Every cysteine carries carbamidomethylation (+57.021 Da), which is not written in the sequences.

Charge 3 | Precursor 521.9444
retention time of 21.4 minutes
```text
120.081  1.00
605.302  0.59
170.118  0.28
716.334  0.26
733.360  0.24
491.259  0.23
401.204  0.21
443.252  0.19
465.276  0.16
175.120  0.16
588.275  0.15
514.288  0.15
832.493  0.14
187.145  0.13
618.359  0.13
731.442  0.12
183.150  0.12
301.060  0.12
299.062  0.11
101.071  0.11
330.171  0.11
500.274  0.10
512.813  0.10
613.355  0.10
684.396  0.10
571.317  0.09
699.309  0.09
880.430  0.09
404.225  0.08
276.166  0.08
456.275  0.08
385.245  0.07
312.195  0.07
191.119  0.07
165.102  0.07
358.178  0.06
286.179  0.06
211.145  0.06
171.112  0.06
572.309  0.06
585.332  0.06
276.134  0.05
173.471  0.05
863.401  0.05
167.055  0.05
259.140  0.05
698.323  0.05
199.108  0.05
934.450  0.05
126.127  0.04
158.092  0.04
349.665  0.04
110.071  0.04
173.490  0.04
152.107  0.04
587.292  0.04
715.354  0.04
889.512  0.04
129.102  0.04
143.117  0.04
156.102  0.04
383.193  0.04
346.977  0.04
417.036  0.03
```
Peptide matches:
1) IDK[hydroxyisobutyryl]AVAFQNSQTR (90%)
Chemical formula: C67H110N20O23
Cleavages seen: 10 of 12
Taxon: Mus musculus
Observed mass: 1562.811 Da
Order not shown by the fragments: I1-K3
Assignments:
y1 175.120
y2 276.166
y3 404.225
y4 491.259
y5 605.302
y6 733.360
y7 880.430
b3 443.252
b4 514.288
b5 613.355
b6 684.396
y1-NH3 158.092
y2-NH3 259.140
y5-H2O 587.292
y5-NH3 588.275
y6-H2O 715.354
y6-NH3 716.334
y6-H2O++ 358.178
y7-NH3 863.401
y8-NH3 934.450
AV-CO internal 143.117
AV internal 171.112
FQ internal 276.134
K[hydroxyisobutyryl]A internal 286.179
K[hydroxyisobutyryl]AV internal 385.245
DK[hydroxyisobutyryl]A internal 401.204
DK[hydroxyisobutyryl]AV internal 500.274
imm Q 101.071
imm F 120.081

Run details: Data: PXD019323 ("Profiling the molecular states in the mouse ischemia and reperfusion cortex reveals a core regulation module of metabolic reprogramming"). The sample comes from Mus musculus. The enzyme used for digestion was trypsin. Tandem mass spectra were obtained on Q Exactive Plus by means of HCD fragmentation.